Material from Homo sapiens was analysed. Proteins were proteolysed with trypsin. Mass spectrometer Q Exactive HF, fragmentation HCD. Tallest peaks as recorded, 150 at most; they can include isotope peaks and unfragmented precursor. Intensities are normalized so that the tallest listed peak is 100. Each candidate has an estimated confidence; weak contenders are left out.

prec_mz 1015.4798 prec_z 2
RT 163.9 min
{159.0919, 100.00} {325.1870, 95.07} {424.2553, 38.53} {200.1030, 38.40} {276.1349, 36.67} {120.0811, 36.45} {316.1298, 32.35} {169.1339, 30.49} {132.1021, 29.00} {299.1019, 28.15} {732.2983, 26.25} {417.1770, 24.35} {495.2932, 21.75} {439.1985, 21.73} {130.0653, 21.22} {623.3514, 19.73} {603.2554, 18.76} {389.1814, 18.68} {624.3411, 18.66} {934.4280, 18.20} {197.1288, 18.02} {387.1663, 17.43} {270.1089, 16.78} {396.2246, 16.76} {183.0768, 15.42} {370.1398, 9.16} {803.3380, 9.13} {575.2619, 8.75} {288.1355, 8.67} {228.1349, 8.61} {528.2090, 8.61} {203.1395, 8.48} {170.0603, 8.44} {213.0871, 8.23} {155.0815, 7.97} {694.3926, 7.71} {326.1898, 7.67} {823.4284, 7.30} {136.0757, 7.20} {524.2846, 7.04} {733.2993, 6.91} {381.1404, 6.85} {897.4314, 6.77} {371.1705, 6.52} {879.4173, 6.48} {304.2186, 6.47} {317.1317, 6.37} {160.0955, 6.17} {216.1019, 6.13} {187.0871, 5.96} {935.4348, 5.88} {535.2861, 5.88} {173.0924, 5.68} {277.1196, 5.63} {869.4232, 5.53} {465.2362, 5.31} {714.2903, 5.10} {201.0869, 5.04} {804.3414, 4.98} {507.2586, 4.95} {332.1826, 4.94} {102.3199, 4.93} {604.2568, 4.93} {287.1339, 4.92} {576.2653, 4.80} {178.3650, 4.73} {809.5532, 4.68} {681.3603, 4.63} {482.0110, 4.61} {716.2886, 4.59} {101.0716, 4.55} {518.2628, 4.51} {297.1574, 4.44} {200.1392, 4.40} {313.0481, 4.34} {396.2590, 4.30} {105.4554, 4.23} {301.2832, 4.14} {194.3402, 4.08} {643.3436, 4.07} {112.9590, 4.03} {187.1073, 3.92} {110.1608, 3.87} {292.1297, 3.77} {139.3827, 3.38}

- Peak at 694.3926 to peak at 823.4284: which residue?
  The interval measures 129.0358 and matches glutamate (E), residue mass 129.0426.

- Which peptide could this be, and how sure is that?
  AQPVQVAEGSEPDGFWEAL
Confidence: near certain
Runners-up: n/a

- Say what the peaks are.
  132.1021	y1
203.1395	y2
332.1826	y3
518.2628	y4
934.4280	y8
200.1030	b2
297.1574	b3
396.2246	b4
524.2846	b5
623.3514	b6
694.3926	b7
823.4284	b8
183.0768	b2-NH3
507.2586	b5-NH3
270.1089	int. PDG
325.1870	int. QPV
387.1663	int. WEA
417.1770	int. PDGF
424.2553	int. PVQV
495.2932	int. PVQVA
603.2554	int. PDGFW
732.2983	int. PDGFWE
101.0716	Imm-Q
120.0811	Imm-F
159.0919	Imm-W
160.0955	Imm-W isotope
326.1898	int. QPV isotope
604.2568	int. PDGFW isotope
733.2993	int. PDGFWE isotope
935.4348	y8 isotope

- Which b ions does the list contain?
  b2, b3, b4, b5, b6, b7 and b8.